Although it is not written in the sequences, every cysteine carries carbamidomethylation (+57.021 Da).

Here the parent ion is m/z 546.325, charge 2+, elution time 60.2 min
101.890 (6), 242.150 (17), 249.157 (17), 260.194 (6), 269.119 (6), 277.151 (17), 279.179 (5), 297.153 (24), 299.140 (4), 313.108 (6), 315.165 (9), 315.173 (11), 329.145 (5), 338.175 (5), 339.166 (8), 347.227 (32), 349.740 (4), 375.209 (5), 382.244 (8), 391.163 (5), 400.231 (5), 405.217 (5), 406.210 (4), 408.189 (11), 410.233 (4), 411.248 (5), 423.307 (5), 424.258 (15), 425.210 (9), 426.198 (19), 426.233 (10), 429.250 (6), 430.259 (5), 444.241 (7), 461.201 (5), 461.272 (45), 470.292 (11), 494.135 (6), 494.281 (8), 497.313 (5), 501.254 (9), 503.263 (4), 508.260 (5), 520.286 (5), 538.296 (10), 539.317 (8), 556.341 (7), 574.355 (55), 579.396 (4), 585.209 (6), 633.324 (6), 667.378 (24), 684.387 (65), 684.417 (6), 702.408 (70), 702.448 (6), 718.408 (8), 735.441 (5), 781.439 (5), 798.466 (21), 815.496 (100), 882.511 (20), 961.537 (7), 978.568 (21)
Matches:
1) LYLQINSLK | secure
Molecular formula: C51H86N12O14 | Calculated mass: 1090.6386 Da | Explained intensity: 53% | Bonds covered: 7 of 8 | Order not shown by the fragments: L8-K9
Interpreted peaks:
101.890 6 none
242.150 17 internal LQ
249.157 17 a2
260.194 6 y2
269.119 6 none
277.151 17 b2
279.179 5 none
297.153 24 internal INS-H2O
299.140 4 none
313.108 6 none
315.165 9 internal INS
315.173 11 none
329.145 5 none
338.175 5 none
339.166 8 none
347.227 32 y3
349.740 4 none
375.209 5 none
382.244 8 none
391.163 5 none
400.231 5 none
405.217 5 none
406.210 4 none
408.189 11 none
410.233 4 none
411.248 5 none
423.307 5 none
424.258 15 none
425.210 9 none
426.198 19 none
426.233 10 none
429.250 6 none
430.259 5 none
444.241 7 y4-NH3
461.201 5 none
461.272 45 y4
470.292 11 none
494.135 6 none
494.281 8 none
497.313 5 none
501.254 9 none
503.263 4 none
508.260 5 none
520.286 5 none
538.296 10 none
539.317 8 none
556.341 7 y5-H2O
574.355 55 y5
579.396 4 none
585.209 6 none
633.324 6 none
667.378 24 none
684.387 65 none
684.417 6 y6-H2O
702.408 70 y6
702.448 6 none
718.408 8 none
735.441 5 none
781.439 5 none
798.466 21 y7-NH3
815.496 100 y7
882.511 20 none
961.537 7 y8-NH3
978.568 21 y8

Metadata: enzyme=trypsin. Data were collected on timsTOF Pro.